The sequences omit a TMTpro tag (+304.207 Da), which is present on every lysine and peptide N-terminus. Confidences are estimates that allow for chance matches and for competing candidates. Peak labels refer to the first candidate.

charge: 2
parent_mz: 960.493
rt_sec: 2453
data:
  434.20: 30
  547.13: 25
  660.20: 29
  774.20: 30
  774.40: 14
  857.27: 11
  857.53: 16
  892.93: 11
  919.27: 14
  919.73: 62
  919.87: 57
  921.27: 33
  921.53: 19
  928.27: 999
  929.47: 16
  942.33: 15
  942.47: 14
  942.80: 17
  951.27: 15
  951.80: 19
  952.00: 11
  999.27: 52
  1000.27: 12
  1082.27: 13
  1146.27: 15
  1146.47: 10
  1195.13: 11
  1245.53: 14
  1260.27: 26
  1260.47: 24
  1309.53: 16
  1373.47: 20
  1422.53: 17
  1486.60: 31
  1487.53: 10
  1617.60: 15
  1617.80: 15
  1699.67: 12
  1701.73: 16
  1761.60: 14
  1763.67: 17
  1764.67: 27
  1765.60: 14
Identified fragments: 999.27: y8; 1260.27: y10; 1486.60: y12; 434.20: b1; 547.13: b2; 660.20: b3; 774.20: b4; 921.27: b5; 1487.53: y12 isotope
Candidate: EILNM[Oxidation]PNLNEEQR
Assignment confidence: 0.90
Molecular formula: C74[13C]7H135N21[15N]2O28S; Theoretical neutral mass: 1918.9743 Da; Matched intensity: 14%; Bonds covered: 5 of 12; Protein's organism: Staphylococcus aureus; Precursor neutral mass: 1918.971 Da

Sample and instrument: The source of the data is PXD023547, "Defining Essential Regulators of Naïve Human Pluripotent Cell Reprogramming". The sample derives from Homo sapiens. Sample conditions: material: pluripotent stem cell chromatin; extract: anti-PCGF3+5 chromatin immunoprecipitation (RIME). The peptides come from proteins digested with trypsin. Acquisition details: instrument Orbitrap Fusion Lumos, fragmentation CID. Fragment m/z values are accurate only to about 0.5.